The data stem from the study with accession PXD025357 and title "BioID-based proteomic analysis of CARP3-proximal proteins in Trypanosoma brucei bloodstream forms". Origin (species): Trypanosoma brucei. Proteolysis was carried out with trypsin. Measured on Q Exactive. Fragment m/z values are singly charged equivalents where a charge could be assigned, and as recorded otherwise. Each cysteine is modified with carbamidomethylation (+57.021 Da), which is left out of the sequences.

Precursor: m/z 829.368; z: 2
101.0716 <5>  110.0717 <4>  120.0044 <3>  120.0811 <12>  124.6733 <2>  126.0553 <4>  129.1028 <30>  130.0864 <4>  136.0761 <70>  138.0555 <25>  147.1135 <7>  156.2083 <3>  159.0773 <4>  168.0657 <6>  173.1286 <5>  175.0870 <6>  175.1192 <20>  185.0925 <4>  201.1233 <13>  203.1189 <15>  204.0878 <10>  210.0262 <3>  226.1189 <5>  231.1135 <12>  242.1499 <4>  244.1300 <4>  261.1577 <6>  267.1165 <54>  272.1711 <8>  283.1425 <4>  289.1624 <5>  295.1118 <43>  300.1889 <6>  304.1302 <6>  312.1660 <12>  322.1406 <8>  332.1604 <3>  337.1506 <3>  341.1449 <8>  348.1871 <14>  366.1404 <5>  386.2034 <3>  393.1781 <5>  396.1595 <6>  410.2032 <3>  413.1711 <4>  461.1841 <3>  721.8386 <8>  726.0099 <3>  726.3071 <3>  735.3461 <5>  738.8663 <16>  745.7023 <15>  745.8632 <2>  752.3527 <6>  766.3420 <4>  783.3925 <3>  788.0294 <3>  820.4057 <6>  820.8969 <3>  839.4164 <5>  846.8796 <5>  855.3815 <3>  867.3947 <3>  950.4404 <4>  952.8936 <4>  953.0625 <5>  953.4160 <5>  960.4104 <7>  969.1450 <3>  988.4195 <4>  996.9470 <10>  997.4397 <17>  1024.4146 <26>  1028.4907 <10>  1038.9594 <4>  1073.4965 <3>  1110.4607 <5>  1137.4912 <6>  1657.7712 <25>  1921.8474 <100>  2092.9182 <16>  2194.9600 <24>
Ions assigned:
* 101.0716 = immonium Q
* 136.0761 = immonium Y
* 159.0773 = b2
* 175.1192 = y1
* 289.1624 = y2
* 304.1302 = b3-18
* 322.1406 = b3
* 393.1781 = b4
* 735.3461 = y6
* 1024.4146 = y8
Candidates:
1) ASYAQICEEM[Oxidation]GINR	almost certain, 99%
PTMs: oxidation on M10
Source protein: Paraflagellar rod component (Tb08.30K1.530, Q57TU7)
Position in protein: 21-34
Residues whose order the peaks leave open: A1-S2, Q5-I6, C7-E8, E9-I12